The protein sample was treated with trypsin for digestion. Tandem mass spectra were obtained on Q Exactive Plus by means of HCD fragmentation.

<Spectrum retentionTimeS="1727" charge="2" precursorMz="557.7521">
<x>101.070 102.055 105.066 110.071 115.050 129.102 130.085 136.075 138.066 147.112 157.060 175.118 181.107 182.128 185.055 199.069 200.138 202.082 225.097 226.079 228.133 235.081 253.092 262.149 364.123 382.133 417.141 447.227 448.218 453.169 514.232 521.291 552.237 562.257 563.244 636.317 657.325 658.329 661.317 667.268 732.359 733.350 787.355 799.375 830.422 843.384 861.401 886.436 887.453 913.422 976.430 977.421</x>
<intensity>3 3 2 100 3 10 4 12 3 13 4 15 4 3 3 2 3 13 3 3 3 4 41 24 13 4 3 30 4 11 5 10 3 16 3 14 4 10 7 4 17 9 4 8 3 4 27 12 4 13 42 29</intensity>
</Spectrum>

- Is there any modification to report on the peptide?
  No, there is none to report.

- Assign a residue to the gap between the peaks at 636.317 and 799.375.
  It works out to 163.058, which fits tyrosine (Y) (residue mass 163.063).

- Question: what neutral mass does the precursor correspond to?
  The m/z less the proton mass (1.00728), all multiplied by 2, is 1113.490 Da.

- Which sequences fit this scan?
  - SNNYDSSSIK - confident

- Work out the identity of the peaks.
  129.102 y1-H2O | 130.085 y1-NH3 | 136.075 Y immonium | 147.112 y1 | 185.055 b2-NH3 | 202.082 b2 | 514.232 y9^2 | 521.291 y5 | 636.317 y6 | 799.375 y7 | 913.422 y8

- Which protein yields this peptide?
  DNA gyrase subunit B (gyrB, Q9KVX3), residues 2 to 11.

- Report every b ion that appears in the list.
  b2.

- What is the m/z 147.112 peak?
  m/z 147.112 represents y1, namely the last residue (K), charge 1+.

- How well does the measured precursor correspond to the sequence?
  Referenced to the computed m/z of 557.7542, the error is -3.8 ppm.